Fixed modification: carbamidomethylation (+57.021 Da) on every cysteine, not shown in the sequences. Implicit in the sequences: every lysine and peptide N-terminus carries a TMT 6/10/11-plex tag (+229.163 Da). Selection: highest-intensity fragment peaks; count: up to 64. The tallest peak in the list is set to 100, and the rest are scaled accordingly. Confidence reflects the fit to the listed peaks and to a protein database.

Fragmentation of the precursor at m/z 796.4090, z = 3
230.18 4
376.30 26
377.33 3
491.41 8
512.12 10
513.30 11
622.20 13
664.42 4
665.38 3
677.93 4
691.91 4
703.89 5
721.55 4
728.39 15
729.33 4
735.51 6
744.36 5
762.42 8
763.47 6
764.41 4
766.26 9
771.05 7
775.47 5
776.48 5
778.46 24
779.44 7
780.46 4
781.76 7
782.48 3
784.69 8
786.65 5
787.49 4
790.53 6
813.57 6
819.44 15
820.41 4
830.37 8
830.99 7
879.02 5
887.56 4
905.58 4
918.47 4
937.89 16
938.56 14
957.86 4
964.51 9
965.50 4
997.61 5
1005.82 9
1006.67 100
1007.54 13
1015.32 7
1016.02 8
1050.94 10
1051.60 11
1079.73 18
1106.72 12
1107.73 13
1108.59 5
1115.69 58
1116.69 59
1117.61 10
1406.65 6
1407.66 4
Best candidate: GPETNPRPGSCSVGPSSDK (very strong, 99%)
Modifications: only the fixed ones
Precursor mass error: +4.1 ppm
Share of listed intensity explained: 43%
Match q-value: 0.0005
Taxon: Homo sapiens
Neutral mass: 2386.205 Da
Order taken from the database: P2-E3, P6-R7, P8-C11, P15-S16, S17-D18
Assignments: 376.30: y1, 377.33: y1 iso1, 491.41: y2 or b7++, 513.30: b3, 691.91: b11++, 703.89: y12++, 728.39: b5, 729.33: b5 iso1, 735.51: b12++, 744.36: y5-H2O, 762.42: y5, 784.69: b13++, 813.57: b14++, 819.44: y6, 820.41: y6 iso1, 830.37: y14++, 887.56: y15++, 905.58: b16++, 918.47: y7, 937.89: y16++, 964.51: b7-NH3, 965.50: b7-NH3 iso1, 997.61: b18-H2O++, 1006.67: b18++, 1050.94: y18++, 1406.65: y12, 1407.66: y12 iso1

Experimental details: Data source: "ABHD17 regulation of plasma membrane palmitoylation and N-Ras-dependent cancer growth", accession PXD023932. Origin (species): Homo sapiens. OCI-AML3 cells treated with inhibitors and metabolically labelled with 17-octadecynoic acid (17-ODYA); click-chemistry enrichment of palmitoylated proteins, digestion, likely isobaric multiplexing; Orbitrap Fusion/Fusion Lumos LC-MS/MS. The sample: strain: OCI-AML3; material: cells. Digestion of the proteins employed trypsin. Method used for fragmentation: CID. Fragment tolerance: 0.5 m/z.